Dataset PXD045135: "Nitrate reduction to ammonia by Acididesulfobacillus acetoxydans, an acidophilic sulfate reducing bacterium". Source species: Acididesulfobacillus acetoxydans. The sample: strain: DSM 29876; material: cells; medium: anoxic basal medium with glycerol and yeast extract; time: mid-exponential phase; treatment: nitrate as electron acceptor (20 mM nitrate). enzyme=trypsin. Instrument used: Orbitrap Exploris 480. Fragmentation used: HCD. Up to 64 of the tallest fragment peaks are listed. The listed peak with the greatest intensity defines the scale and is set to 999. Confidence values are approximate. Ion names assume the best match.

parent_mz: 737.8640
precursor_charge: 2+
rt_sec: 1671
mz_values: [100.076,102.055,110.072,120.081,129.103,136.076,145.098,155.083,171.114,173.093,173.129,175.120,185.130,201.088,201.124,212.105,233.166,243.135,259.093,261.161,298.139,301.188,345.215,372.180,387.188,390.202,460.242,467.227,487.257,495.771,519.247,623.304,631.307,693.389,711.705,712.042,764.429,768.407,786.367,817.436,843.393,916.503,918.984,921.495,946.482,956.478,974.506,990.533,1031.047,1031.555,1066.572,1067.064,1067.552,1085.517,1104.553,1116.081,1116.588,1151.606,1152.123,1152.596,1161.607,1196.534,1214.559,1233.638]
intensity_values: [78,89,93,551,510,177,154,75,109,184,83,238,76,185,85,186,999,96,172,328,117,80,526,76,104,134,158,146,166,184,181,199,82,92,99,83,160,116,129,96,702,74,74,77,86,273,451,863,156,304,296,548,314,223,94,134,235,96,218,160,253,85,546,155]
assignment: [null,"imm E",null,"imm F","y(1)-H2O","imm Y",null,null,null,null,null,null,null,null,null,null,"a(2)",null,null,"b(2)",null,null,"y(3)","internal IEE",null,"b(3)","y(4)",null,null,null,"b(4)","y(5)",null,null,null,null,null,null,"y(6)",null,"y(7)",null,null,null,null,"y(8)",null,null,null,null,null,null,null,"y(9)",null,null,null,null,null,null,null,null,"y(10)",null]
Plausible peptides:
1. FIEEIGYYDPTK 99%
Mods: none
Mass error: +7.2 ppm
Cleavages seen: 8 of 11
Observed mass: 1473.713 Da